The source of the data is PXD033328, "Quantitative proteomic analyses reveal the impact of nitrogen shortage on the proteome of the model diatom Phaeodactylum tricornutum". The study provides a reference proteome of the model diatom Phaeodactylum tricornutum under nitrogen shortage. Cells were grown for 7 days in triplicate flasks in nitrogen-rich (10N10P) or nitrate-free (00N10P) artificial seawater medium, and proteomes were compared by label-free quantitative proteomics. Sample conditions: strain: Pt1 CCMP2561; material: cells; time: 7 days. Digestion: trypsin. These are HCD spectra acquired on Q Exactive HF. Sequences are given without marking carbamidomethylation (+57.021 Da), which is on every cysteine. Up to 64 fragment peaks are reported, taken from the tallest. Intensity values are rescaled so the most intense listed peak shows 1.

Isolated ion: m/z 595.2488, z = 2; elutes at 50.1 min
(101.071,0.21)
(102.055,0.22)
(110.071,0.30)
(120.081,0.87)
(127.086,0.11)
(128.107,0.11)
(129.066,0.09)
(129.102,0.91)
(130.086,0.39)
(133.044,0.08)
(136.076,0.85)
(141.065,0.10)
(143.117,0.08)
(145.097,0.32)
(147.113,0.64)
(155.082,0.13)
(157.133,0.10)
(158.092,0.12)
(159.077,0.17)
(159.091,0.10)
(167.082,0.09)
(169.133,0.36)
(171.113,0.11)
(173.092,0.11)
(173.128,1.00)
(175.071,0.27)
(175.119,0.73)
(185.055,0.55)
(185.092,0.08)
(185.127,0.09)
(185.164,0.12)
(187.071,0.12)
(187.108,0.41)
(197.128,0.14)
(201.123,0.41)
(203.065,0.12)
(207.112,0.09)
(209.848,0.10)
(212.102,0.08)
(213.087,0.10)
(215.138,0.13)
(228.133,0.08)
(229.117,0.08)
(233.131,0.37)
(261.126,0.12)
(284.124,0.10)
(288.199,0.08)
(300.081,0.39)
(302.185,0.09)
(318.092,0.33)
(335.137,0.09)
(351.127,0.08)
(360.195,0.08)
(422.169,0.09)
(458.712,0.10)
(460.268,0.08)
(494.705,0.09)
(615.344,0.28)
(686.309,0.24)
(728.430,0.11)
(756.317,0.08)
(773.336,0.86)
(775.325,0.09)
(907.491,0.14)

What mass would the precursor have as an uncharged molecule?
With 1.00728 as the proton mass, (m/z − 1.00728) × 2 = 1188.483 Da.

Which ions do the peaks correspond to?
175.119 y1
686.309 y5
773.336 y6
203.065 b2
318.092 b3
158.092 y1-NH3
756.317 y6-NH3
185.055 b2-H2O
300.081 b3-H2O
175.071 a2
120.081 immonium F
133.044 immonium C(cam)

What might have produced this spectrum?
{"DSDVSGFCFR": 0.99}

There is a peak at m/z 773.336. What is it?
The ion at m/z 773.336 is y6, corresponding to the last 6 residues (SGFCFR), charge 1+.